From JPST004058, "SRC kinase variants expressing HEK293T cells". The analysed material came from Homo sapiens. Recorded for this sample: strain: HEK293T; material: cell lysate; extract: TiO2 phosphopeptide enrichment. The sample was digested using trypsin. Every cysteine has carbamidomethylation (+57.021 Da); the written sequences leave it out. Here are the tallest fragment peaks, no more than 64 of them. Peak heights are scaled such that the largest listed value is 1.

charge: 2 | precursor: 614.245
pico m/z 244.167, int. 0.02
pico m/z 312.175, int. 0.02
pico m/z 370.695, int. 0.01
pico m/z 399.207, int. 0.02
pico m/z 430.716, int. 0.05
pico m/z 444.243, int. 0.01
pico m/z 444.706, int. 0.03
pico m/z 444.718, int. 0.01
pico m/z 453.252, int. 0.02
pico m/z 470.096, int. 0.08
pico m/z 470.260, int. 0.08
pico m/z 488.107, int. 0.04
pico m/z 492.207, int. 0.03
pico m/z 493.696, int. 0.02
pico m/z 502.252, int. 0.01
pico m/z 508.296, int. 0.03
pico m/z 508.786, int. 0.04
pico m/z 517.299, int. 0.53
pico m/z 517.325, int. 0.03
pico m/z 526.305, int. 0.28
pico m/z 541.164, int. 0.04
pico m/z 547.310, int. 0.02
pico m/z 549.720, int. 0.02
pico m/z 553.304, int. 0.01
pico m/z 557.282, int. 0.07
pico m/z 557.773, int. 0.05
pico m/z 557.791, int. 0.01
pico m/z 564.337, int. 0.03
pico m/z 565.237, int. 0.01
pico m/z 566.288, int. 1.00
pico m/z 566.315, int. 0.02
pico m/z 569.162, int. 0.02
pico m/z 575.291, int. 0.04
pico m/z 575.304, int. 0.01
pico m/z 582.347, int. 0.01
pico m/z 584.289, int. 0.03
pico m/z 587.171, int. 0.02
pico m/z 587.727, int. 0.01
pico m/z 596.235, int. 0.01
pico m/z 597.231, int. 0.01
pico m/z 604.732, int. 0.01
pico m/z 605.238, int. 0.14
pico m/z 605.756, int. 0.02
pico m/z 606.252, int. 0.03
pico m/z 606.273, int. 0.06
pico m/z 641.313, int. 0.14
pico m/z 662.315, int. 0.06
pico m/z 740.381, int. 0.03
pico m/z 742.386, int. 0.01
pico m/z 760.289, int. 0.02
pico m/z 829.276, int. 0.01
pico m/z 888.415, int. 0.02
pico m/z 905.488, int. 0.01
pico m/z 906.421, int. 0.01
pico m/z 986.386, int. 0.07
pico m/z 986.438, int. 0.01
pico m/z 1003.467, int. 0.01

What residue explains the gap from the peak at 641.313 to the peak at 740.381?
The interval measures 99.068 and matches valine (V), residue mass 99.068.

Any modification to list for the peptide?
Yes. Mods: phosphorylation on Y3.

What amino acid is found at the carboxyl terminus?
R = arginine.

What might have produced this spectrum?
EDY(ph)VGGQSHR, probability 99%

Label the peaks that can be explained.
y2: 312.175
y7^2: 370.695
y3: 399.207
b3-H2O: 470.096
b3: 488.107
y8^2: 492.207
y9^2: 549.720
y5-H2O: 566.288
b4-H2O: 569.162
y5: 584.289
b4: 587.171
precursor-H2O^2: 605.238
y6: 641.313
y7: 740.381
b7: 829.276

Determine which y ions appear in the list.
y2, y3, y5, y6, y7, y8 and y9.

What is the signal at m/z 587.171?
m/z 587.171 is assigned as b4, that is, the first 4 residues (EDYV), charge 1+.

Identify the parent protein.
E3 ubiquitin-protein ligase RBBP6 (RBBP6, Q7Z6E9), residues 881 to 890.

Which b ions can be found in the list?
b3, b4 and b7.